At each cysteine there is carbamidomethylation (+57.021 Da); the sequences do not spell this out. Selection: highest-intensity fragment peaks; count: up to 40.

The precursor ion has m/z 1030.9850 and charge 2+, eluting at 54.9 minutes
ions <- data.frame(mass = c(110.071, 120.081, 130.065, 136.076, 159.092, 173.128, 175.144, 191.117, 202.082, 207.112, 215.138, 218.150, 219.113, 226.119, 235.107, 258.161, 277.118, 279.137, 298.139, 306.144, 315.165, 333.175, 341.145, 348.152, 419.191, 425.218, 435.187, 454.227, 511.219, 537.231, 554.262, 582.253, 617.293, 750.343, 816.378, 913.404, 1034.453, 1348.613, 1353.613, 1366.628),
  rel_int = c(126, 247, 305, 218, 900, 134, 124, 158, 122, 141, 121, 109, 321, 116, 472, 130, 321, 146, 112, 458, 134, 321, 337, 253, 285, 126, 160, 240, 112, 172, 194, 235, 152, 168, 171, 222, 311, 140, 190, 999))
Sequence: YAAFEIPQDIYAQW[Dioxidation]DAK
ID confidence: 85%
Alternative assignments: anything else (15%)
Modified residues: dioxidation on W14; Formula: C96H133N21O30; Calculated mass: 2059.9527 Da; Cleavages seen: 8 of 16; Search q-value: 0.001; Neutral mass: 2059.955 Da
Peaks accounted for:
| m/z | ion |
|---|---|
| 120.08 | imm F |
| 136.08 | imm Y |
| 159.09 | imm W |
| 191.12 | int AF-CO |
| 207.11 | a(2) |
| 218.15 | y(2) |
| 219.11 | int AF |
| 226.12 | int PQ |
| 235.11 | b(2) |
| 277.12 | int FE |
| 306.14 | b(3) |
| 315.17 | y(3)-H2O |
| 333.18 | y(3) |
| 341.15 | int PQD |
| 348.15 | int AFE |
| 419.19 | int AAFE |
| 454.23 | int IPQD |
| 554.26 | a(5) |
| 582.25 | b(5) |
| 617.29 | int PQDIY |
| 750.34 | y(6) |
| 913.40 | y(7) |
| 1348.61 | y(11)-H2O |
| 1366.63 | y(11) |

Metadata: The proteins had been digested by trypsin. The fragmentation method was HCD, and the measurements were made on Q Exactive.